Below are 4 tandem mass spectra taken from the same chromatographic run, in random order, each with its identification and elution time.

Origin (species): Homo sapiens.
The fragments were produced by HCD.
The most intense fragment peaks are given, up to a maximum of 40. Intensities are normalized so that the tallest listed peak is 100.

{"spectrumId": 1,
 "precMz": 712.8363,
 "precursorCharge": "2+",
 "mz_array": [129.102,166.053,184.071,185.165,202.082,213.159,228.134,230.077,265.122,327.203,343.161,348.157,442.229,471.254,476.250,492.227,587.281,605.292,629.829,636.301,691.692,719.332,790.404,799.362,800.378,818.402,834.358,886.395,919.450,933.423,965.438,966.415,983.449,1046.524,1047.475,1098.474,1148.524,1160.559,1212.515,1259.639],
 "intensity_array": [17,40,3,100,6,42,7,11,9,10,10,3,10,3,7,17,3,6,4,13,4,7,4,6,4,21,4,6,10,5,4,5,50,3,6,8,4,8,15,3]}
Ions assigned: 166.053 y1, 185.165 a2, 202.082 int. ND-CO, 213.159 b2, 228.134 int. IN, 230.077 int. ND, 265.122 y2, 327.203 b3, 343.161 int. IND, 348.157 int. PSY, 442.229 b4, 471.254 int. KENV, 476.250 int. PSYK, 492.227 y8 2+, 605.292 int. PSYKE, 636.301 y5, 719.332 int. PSYKEN, 799.362 y6, 886.395 y7, 919.450 y8-CH4SO, 965.438 y8-H2O, 966.415 y8-NH3, 983.449 y8, 1098.474 y9, 1148.524 y10-CH4SO, 1160.559 b10, 1212.515 y10
Possible sequences:
  VINDPSYKENVM(+15.99) (confidence 99%)
tR = 26.2 min

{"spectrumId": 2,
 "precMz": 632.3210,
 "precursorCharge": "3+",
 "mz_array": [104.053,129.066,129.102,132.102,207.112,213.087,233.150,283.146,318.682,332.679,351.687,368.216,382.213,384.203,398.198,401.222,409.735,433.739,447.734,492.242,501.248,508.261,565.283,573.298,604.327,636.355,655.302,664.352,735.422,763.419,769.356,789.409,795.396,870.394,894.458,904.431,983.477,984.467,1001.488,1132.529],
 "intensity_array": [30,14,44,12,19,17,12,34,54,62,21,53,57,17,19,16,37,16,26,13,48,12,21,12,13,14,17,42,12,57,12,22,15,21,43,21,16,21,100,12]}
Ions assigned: 104.053 Imm-M, 129.066 b2, 132.102 y1, 213.087 int. PD, 233.150 y2, 283.146 b6 2+, 332.679 b7 2+, 382.213 b8 2+, 447.734 b9 2+, 492.242 y9-H2O 2+, 501.248 y9 2+, 508.261 b5, 565.283 b6, 604.327 y5, 636.355 a7, 655.302 int. PDANKE, 664.352 b7, 735.422 a8, 763.419 b8, 789.409 y7, 894.458 b9, 904.431 y8, 983.477 y9-H2O, 984.467 y9-NH3, 1001.488 y9, 1132.529 y10
Possible sequences:
  GAKNHGVVMPDANKENTL (confidence 99%)
tR = 30.7 min

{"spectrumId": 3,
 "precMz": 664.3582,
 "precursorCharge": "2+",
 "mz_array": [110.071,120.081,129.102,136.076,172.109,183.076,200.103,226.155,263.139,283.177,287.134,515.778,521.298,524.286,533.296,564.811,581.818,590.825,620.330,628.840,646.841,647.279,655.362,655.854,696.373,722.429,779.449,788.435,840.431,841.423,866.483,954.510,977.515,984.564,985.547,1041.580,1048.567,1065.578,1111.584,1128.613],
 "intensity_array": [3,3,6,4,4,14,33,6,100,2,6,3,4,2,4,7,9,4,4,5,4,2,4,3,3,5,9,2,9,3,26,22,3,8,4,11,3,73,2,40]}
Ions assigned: 120.081 Imm-F, 172.109 a2, 183.076 b2-NH3, 200.103 b2, 226.155 int. PK, 263.139 y2, 283.177 int. GPK, 287.134 b3, 521.298 y10 2+, 524.286 b11-H2O 2+, 533.296 b11 2+, 564.811 y11 2+, 581.818 b12 2+, 620.330 y12-NH3 2+, 628.840 y12 2+, 696.373 b7, 788.435 y7, 840.431 b9, 984.564 y9, 1041.580 y10, 1065.578 b11, 1111.584 y11-NH3, 1128.613 y11
Possible sequences:
  AQSGPVRSGPKPF (confidence 99%)
tR = 28.7 min

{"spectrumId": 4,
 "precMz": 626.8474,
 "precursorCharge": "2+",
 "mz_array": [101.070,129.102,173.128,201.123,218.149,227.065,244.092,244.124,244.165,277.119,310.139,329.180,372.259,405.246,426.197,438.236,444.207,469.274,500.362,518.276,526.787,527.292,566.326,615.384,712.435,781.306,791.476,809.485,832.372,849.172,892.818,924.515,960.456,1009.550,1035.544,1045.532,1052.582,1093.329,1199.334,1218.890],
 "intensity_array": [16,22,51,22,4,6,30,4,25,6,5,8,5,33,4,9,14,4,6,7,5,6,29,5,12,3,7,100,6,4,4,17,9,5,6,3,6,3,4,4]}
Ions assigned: 101.070 Imm-Q, 129.102 y1-H2O, 173.128 a2, 201.123 b2, 244.092 int. QD, 244.165 y2, 310.139 int. DPP, 329.180 b3, 372.259 y3, 405.246 y7 2+, 426.197 b4-H2O, 438.236 int. PPN(+0.98)K, 444.207 b4, 469.274 int. PN(+0.98)KK, 500.362 y4, 518.276 y9-NH3 2+, 526.787 y9 2+, 527.292 y9 2+ iso1, 566.326 int. PPN(+0.98)KK, 615.384 y5, 712.435 y6, 809.485 y7, 924.515 y8, 1035.544 y9-NH3, 1052.582 y9
Possible sequences:
  SLQDPPN(+0.98)KKPK (confidence 99%)
tR = 15.6 min